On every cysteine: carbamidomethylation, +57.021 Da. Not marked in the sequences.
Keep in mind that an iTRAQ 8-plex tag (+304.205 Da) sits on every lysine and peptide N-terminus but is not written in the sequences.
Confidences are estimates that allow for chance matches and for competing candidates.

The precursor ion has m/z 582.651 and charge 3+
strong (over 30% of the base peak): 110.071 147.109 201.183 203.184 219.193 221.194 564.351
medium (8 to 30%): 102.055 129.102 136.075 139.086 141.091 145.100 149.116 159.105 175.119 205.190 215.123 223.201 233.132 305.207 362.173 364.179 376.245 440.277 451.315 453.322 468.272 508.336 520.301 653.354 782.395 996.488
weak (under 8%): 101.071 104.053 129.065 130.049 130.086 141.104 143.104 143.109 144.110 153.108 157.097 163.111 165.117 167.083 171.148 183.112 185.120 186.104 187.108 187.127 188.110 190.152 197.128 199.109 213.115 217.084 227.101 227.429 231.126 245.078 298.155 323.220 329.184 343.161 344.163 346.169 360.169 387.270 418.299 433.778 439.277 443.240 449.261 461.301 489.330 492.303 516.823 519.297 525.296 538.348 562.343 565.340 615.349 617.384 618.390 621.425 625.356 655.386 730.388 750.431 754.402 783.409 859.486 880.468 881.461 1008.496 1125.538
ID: YGGAEVDELGK - fairly confident
Molecular formula: C63[13C]14H124N18[15N]2O25
Intensity explained: 16%
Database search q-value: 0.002
Fragment matches: imm(E) 102.06; imm(Y) 136.08; a(1) 440.28; y(1) 451.32; b(1) 468.27; y(2) 508.34; b(2) 525.30; y(3) 621.43; a(4) 625.36; b(4) 653.35; a(5) 754.40; b(5) 782.40; b(6) 881.46; b(7) 996.49; b(8) 1125.54

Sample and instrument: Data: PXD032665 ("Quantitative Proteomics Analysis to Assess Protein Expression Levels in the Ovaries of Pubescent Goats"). The sample was taken from Capra hircus. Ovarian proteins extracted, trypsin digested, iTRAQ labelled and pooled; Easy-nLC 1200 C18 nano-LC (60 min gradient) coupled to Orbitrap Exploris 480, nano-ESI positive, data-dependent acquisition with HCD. Conditions of this sample: strain: Anhui white goat; material: ovary; itraq mix: prepubertal and pubertal ovaries. Proteolysis: trypsin.